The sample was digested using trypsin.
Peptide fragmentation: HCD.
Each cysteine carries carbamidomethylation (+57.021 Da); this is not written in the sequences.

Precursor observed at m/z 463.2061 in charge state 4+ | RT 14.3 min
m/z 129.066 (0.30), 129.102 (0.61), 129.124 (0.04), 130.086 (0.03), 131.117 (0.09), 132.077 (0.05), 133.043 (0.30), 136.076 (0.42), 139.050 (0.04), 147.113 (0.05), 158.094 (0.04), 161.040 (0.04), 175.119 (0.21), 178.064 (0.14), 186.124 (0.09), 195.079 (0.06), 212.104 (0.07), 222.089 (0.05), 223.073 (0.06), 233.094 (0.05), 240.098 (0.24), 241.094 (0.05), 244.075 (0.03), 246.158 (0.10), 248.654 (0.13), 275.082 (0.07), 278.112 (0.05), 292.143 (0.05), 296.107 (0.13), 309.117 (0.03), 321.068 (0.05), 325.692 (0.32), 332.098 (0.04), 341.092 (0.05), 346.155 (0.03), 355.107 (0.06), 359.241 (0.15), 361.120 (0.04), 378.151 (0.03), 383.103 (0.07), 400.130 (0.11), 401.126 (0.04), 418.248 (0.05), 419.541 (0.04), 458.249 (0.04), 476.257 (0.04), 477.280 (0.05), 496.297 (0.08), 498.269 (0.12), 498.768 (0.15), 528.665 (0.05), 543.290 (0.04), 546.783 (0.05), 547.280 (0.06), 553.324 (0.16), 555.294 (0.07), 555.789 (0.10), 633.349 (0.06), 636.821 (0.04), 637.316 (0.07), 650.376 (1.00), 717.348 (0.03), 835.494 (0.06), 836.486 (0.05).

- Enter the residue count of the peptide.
  A total of 15 residues.

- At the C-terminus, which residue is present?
  The residue is arginine (R).

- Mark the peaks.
  * 133.043 = immonium C(cam)
* 136.076 = immonium Y
* 158.094 = y1-NH3
* 175.119 = y1
* 186.124 = int GK
* 240.098 = b2-H2O
* 246.158 = y2
* 248.654 = y4^2+
* 275.082 = int NC
* 278.112 = int YN
* 292.143 = int PGH
* 321.068 = int CC
* 325.692 = y6^2+
* 346.155 = int CGK
* 359.241 = y3
* 400.130 = b3-H2O
* 418.248 = y8^2+
* 496.297 = y4
* 498.269 = y9^2+
* 498.768 = y9^2+ 13C
* 546.783 = y10-NH3^2+
* 547.280 = y10-NH3^2+ 13C
* 553.324 = y5
* 555.294 = y10^2+
* 633.349 = y6-NH3
* 636.821 = y11^2+
* 650.376 = y6
* 835.494 = y8

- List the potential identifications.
  EQCCYNCGKPGHLAR
Assignment confidence: 99%